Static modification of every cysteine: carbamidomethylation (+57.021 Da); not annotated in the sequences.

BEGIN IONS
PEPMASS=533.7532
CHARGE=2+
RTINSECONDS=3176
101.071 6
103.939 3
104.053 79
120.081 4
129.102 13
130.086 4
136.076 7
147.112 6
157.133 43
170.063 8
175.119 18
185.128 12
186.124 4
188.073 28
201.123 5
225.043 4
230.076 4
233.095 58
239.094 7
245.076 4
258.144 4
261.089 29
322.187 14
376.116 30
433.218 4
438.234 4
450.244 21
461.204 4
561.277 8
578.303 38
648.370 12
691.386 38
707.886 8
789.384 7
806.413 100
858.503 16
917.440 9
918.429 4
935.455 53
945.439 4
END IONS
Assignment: MEDLQQFR [99%]
Modified residues: none | Precursor error: +0.5 ppm | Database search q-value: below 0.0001 | Protein: transketolase (AXG93_3340s1130, A0A176VV86) | Organism: Marchantia polymorpha | Neutral mass: 1065.492 Da | Stretches of unproven order: none
Fragment ions:
m/z 101.071: Imm-Q
m/z 104.053: Imm-M
m/z 120.081: Imm-F
m/z 175.119: y1
m/z 233.095: a2
m/z 245.076: internal-ED
m/z 261.089: b2
m/z 322.187: y2
m/z 376.116: b3
m/z 433.218: y3-NH3
m/z 450.244: y3
m/z 561.277: y4-NH3
m/z 578.303: y4
m/z 691.386: y5
m/z 789.384: y6-NH3
m/z 806.413: y6
m/z 917.440: y7-H2O
m/z 918.429: y7-NH3
m/z 935.455: y7

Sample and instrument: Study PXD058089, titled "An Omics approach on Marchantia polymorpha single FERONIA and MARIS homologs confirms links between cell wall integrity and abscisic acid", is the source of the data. Sample from Marchantia polymorpha. Experimental condition: run type: fraction series; material: thallus with rhizoids; pooled conditions: Tak-1, Tak-2, Mpfer-1, Mpmri-1; extract: strong cation exchange fractionation; fraction: SCX fraction 8. Proteins were proteolysed with trypsin. The measurements used Q Exactive Plus as the mass spectrometer and HCD for fragmentation.